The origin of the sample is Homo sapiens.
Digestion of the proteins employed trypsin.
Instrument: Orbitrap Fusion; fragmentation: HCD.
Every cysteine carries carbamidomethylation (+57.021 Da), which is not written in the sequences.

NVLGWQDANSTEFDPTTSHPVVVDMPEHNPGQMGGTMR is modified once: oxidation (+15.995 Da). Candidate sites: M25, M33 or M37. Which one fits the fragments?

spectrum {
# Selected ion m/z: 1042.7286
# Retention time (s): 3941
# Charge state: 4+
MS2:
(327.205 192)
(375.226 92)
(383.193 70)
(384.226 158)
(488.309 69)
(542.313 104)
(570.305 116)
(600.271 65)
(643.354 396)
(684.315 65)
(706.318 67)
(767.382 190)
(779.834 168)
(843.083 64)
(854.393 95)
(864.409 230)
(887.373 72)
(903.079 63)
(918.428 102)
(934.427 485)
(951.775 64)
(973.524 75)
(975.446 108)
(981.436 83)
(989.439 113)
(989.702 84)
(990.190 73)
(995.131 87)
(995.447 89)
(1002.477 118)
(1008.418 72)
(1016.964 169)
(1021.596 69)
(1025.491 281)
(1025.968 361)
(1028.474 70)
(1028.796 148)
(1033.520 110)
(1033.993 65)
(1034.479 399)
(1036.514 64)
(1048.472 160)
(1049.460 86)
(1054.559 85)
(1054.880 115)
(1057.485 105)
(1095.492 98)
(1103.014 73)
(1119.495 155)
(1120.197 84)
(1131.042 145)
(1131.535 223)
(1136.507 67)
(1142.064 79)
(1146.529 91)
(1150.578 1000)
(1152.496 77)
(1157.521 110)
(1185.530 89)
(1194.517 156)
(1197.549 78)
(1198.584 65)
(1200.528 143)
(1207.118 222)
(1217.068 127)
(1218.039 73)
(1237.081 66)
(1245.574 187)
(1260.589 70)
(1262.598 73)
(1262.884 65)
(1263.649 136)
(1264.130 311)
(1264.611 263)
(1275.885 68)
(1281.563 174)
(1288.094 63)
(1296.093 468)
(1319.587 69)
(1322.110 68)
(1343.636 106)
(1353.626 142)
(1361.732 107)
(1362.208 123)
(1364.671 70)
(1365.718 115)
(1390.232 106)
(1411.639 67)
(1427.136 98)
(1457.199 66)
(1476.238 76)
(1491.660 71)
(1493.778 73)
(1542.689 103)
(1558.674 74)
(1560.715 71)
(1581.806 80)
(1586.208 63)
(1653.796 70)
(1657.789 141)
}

Looking at y9 at 934.427, y10 at 1048.472 and y11 at 1185.530, the match is with M25, not with M33. y9 at 934.427, y10 at 1048.472 and y11 at 1185.530: consistent with M25, not with M37. The site of modification is M25; the peptide is NVLGWQDANSTEFDPTTSHPVVVDM[Oxidation]PEHNPGQMGGTMR.

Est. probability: 0.99
Annotation: b3 = 327.21 | b4 = 384.23 | a5 = 542.31 | b5 = 570.31 | y13++ = 706.32 | y14++ = 779.83 | y24+++ = 864.41 | y9 = 934.43 | y26+++ = 951.78 | b9-NH3 = 981.44 | y19-CH4SO++ = 1002.48 | y19-H2O++ = 1025.49 | y19-NH3++ = 1025.97 | y28+++ = 1028.47 | y19++ = 1034.48 | y10 = 1048.47 | y29+++ = 1057.49 | y30+++ = 1095.49 | y20++ = 1103.01 | y21++ = 1146.53 | y32+++ = 1157.52 | y11 = 1185.53 | b22++ = 1198.58 | y24++ = 1296.09 | y25++ = 1353.63 | y13 = 1411.64 | y26++ = 1427.14 | y27++ = 1491.66 | y14 = 1558.67 | b28++ = 1560.72